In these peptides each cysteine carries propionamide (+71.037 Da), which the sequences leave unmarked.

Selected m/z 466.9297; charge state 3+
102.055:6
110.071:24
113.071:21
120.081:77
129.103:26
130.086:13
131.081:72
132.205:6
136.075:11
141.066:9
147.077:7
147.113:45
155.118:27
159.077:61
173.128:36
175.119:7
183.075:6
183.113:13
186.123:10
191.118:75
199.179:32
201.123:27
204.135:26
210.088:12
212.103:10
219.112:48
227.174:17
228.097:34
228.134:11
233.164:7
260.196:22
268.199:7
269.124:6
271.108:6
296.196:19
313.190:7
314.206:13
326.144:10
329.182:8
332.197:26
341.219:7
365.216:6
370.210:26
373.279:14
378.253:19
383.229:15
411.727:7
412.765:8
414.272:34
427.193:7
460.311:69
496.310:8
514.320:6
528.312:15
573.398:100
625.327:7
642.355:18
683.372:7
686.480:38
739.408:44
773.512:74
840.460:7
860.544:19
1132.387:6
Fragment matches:
147.113 → y1 +K
204.135 → y2 +G
414.272 → y4 +PL
528.312 → y5 +N
642.355 → y6 +N
739.408 → y7 +P
370.210 → y7 2+
840.460 → y8 +T
219.112 → b2 +AF
332.197 → b3 +I
129.103 → y1-H2O
130.086 → y1-NH3
186.123 → y2-H2O
625.327 → y6-NH3
411.727 → y8-H2O 2+
191.118 → a2
326.144 → internal PNN
329.182 → internal LNT
341.219 → internal ILN
427.193 → internal NTPN
120.081 → imm F
Putative peptide: AFILNTPNNPLGK (confidence 99%)
Modifications: none; Formula: C64H103N17O18; Precursor error: +0.4 ppm; Share of listed intensity explained: 37%; Observed mass: 1397.767 Da

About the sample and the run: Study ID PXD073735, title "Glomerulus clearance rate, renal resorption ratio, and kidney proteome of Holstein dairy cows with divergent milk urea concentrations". Taxonomy: Bos taurus. Experimental condition: strain: German Holstein; material: kidney cortex and medulla; medium: total mixed ration, 15% crude protein. The protease used was trypsin. Instrument for these spectra: Q Exactive HF.